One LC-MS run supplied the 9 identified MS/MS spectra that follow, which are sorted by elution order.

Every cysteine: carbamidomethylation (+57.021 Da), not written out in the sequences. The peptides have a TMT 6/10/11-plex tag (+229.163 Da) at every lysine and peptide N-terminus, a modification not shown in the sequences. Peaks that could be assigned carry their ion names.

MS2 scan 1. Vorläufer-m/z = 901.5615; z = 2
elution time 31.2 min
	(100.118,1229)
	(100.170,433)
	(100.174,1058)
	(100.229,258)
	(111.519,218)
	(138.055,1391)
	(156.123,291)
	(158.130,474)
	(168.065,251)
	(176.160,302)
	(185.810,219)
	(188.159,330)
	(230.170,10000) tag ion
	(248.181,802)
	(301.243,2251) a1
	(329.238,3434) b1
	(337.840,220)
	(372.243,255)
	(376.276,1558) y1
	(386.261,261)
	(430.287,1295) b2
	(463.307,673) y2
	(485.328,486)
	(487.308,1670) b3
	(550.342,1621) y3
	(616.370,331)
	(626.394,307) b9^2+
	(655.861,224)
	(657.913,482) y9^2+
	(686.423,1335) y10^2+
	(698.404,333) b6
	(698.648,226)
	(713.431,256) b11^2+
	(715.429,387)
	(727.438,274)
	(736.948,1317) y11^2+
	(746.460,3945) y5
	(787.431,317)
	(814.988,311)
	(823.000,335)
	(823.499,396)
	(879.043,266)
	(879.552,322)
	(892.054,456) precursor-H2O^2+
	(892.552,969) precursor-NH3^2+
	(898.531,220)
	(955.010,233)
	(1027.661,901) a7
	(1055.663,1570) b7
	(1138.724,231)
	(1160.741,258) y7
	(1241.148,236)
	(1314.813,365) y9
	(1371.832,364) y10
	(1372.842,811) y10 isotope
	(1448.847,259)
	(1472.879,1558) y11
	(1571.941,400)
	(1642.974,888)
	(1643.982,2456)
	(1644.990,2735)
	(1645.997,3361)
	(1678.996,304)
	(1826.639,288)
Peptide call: VTGPGGKPVSSK isolated at M+1 - confident, 99%
Modified residues: only the fixed ones
From protein: Filamin A (flna, I3KN85)
Protein's organism: Oreochromis niloticus

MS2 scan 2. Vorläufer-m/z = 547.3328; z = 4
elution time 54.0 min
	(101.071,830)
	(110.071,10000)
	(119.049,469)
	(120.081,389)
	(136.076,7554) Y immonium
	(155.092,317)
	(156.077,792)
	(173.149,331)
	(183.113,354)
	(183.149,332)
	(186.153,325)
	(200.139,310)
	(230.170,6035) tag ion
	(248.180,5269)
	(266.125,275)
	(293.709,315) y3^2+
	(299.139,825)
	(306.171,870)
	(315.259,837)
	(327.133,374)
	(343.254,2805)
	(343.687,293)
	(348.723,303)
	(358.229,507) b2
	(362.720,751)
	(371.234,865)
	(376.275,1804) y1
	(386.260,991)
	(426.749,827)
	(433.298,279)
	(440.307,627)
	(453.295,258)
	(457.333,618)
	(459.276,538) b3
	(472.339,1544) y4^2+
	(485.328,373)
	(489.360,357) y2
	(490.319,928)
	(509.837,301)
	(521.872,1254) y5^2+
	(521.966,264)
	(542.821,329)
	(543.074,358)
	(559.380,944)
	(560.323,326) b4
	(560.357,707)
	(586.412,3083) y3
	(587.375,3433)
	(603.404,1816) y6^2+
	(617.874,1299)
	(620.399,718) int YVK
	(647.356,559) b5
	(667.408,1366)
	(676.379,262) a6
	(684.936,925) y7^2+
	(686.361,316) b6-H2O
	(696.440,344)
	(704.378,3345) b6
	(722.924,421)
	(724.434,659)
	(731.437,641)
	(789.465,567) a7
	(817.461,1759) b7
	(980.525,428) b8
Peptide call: GATTSGLYYVKPLK isolated at M+1 - confident, 99%
Modified residues: only the fixed ones
From protein: Fibrinogen gamma chain (FGG, I3JVB3)
Protein's organism: Oreochromis niloticus

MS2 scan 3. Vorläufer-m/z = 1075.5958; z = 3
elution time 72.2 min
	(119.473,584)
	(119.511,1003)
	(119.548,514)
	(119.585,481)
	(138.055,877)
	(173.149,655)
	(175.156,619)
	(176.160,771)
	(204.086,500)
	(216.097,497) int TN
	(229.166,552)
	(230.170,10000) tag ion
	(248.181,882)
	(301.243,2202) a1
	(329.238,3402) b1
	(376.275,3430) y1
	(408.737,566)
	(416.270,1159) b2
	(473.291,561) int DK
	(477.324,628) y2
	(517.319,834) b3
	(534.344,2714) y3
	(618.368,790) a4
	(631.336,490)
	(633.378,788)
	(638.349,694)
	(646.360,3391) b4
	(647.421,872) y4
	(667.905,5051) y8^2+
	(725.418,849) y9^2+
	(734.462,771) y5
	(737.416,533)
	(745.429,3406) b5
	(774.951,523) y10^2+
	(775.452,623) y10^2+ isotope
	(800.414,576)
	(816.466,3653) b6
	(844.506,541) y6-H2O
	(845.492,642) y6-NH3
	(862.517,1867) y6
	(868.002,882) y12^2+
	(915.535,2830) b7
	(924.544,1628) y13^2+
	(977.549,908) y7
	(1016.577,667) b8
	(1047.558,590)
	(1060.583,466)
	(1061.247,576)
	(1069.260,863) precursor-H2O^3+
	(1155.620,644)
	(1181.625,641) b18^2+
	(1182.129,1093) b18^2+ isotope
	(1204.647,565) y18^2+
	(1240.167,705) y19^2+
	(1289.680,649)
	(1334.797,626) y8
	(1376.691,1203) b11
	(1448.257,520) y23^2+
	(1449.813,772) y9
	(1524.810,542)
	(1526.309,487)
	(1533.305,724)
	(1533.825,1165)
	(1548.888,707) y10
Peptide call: VSTEVAVTNMDLSVVDKDQSIGTK isolated at M+1 - confident, 99%
Modified residues: only the fixed ones
From protein: Dolichyl-diphosphooligosaccharide--protein glycosyltransferase subunit 2 (RPN2, A0A669BH19)
Protein's organism: Oreochromis niloticus

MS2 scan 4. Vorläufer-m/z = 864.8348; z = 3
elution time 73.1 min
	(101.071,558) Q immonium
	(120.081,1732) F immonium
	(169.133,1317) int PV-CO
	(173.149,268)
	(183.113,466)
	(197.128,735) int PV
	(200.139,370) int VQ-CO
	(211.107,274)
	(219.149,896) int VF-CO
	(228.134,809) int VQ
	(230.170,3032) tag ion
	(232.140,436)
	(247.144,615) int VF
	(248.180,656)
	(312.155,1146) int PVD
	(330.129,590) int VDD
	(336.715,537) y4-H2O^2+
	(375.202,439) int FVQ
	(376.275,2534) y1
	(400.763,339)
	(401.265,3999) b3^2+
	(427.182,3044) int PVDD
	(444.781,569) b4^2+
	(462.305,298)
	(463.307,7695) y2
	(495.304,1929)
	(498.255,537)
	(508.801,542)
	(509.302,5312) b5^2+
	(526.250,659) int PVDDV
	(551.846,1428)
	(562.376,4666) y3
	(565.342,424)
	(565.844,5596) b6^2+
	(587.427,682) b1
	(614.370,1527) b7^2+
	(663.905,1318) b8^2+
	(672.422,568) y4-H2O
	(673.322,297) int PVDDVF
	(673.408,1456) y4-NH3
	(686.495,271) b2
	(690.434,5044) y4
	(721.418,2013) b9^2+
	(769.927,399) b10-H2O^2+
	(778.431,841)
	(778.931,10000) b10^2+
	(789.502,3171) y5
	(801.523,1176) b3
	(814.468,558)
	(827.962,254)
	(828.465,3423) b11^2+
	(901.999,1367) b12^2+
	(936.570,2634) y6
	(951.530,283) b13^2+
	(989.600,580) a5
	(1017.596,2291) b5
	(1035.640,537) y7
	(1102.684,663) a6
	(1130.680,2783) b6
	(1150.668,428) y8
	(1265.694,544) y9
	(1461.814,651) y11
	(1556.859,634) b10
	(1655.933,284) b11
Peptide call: KVDSELPVDDVFVQVSK isolated at M+1 - confident, 99%
Modified residues: only the fixed ones
From protein: Adenylate kinase isoenzyme 1 (AK1, I3KCM4)
Protein's organism: Oreochromis niloticus

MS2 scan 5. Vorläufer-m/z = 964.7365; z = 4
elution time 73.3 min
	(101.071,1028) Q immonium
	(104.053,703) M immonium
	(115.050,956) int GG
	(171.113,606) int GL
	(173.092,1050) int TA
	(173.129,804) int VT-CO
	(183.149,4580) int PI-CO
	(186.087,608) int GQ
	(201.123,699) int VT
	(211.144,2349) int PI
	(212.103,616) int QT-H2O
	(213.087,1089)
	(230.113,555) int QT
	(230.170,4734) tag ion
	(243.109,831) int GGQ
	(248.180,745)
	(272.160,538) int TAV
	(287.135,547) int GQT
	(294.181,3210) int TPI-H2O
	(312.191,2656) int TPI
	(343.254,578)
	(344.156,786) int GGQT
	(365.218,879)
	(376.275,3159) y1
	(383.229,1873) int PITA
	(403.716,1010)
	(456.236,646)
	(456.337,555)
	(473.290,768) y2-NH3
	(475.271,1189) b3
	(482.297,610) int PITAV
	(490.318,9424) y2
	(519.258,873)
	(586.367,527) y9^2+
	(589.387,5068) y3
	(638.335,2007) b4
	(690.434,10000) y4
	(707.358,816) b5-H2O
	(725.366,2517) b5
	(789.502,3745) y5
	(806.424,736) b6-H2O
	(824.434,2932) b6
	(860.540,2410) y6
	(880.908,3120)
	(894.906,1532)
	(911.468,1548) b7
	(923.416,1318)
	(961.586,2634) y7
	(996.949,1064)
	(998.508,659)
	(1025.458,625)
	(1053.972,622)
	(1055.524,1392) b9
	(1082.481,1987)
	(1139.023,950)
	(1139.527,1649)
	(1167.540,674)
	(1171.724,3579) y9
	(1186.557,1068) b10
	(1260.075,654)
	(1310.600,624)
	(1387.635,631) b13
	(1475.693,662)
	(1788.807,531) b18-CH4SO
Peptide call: SSAYSVSSGMGGSGGM[Oxidation]GFGFGGGLGGQTPITAVTVNK isolated at M+1 - probable, 85%
Modified residues: oxidation on M16
From protein: Keratin 8 (krt8, I3JRI8)
Protein's organism: Oreochromis niloticus

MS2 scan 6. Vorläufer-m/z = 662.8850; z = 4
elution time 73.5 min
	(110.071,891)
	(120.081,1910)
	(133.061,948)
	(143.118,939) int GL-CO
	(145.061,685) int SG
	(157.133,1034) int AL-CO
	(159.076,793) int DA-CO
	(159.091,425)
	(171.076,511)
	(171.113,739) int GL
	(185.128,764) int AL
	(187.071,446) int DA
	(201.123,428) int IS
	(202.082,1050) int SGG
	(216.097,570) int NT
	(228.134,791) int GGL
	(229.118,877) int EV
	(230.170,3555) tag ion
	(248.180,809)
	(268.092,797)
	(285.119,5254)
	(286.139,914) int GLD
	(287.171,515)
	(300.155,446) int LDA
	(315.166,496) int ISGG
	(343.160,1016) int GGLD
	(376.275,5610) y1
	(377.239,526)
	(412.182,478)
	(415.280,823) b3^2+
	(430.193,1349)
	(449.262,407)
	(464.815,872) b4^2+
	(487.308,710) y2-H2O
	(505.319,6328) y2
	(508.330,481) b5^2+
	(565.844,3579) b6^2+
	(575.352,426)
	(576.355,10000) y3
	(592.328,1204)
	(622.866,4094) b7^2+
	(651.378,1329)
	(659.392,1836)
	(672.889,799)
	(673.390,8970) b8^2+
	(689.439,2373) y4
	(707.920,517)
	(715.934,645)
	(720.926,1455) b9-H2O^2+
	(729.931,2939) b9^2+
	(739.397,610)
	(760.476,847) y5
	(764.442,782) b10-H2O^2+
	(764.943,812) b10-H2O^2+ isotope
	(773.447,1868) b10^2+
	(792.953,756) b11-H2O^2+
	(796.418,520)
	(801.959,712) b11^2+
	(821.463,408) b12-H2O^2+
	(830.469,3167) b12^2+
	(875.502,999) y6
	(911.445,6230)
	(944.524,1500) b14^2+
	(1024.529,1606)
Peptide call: KLEVSDNTISGGLDALAEK isolated at M+1 - confident, 99%
Modified residues: only the fixed ones
From protein: Acidic leucine-rich nuclear phosphoprotein 32 family member (ANP32E, A0A669C7X7)
Protein's organism: Oreochromis niloticus

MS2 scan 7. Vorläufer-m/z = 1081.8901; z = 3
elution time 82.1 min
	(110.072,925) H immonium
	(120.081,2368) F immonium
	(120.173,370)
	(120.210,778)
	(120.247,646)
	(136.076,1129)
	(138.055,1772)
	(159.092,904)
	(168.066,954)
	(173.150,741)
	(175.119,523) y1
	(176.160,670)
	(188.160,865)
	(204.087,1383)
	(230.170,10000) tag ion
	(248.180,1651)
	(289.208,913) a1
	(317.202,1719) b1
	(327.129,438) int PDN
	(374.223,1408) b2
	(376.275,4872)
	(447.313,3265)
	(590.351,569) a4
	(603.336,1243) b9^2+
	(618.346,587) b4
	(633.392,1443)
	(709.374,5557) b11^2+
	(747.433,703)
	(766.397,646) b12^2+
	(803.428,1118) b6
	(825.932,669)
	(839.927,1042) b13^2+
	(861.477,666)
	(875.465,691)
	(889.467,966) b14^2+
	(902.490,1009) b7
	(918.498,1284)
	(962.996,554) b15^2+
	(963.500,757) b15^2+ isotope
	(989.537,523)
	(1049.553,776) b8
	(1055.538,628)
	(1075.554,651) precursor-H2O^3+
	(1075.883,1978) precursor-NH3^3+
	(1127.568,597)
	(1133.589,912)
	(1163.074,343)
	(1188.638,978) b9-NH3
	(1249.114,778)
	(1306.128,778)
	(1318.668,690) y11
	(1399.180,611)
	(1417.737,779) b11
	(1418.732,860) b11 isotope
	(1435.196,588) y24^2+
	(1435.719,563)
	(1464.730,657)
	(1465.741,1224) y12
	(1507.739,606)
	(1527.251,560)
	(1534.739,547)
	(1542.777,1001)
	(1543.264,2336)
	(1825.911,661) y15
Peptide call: SGPFGQVFRPDNFVFGEEHGRDLLHR isolated at M+1 - confident, 99%
Modified residues: only the fixed ones
From protein: Tubulin/FtsZ GTPase domain-containing protein (A0A669EHM6)
Protein's organism: Oreochromis niloticus

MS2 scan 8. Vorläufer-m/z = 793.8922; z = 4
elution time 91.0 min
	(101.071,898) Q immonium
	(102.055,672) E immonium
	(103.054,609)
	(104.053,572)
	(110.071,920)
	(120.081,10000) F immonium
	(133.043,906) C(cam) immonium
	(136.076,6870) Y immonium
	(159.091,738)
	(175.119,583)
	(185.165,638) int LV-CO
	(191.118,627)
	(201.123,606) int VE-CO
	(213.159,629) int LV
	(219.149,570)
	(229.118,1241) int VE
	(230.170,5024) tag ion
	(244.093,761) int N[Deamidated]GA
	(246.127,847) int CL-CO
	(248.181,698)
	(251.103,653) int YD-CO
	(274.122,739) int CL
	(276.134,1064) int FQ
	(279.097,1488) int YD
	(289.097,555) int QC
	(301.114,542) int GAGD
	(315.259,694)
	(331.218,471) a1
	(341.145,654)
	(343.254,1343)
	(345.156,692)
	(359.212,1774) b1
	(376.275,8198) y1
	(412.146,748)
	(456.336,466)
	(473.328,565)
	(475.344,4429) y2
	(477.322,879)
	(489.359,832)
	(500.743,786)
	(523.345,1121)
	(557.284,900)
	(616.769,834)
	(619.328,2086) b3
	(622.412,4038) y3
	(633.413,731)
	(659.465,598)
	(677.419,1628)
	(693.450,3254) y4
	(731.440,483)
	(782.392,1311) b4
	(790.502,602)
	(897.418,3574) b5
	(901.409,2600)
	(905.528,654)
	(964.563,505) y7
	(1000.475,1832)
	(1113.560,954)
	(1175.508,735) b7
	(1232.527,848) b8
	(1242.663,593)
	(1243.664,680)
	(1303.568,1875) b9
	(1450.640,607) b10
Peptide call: EPYYDYN[Deamidated]GAFQCLVEGAGDVAFVK isolated at M+1 - probable, 90%
Modified residues: deamidation on N7

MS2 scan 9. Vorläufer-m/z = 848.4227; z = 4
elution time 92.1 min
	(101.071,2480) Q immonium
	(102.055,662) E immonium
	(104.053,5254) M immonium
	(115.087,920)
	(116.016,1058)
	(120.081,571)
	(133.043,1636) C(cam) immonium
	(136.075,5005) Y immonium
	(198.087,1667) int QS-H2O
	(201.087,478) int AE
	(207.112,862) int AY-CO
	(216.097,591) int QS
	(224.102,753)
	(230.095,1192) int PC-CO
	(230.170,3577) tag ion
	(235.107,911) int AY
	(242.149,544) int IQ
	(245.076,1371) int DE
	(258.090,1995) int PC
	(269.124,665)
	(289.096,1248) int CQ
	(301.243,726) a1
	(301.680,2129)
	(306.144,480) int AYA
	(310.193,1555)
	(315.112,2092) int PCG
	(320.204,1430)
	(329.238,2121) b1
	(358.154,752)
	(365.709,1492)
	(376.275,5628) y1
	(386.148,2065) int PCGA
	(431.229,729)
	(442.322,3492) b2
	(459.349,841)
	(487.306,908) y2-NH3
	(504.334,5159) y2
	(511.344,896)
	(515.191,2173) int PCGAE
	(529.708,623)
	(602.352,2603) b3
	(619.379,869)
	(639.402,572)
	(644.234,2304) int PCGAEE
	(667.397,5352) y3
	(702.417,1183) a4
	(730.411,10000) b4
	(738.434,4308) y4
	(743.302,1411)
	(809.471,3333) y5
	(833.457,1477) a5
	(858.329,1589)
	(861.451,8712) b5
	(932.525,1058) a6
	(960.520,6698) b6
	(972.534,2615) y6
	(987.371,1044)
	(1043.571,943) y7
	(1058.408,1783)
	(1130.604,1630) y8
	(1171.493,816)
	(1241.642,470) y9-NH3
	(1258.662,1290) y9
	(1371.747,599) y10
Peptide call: VLCQMVPCGAEEVDEAIQSAYAAYQK isolated at M+2 - confident, 99%
Modified residues: only the fixed ones
From protein: Aldehyde dehydrogenase 9 family, member A1a, tandem duplicate 2 (ALDH9A1, A0A669CND6)
Protein's organism: Oreochromis niloticus

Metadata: The biological material was derived from Oreochromis niloticus niloticus. Conditions of this sample: fraction: 10. Proteins were digested with trypsin. Which instrument and fragmentation? Q Exactive and HCD.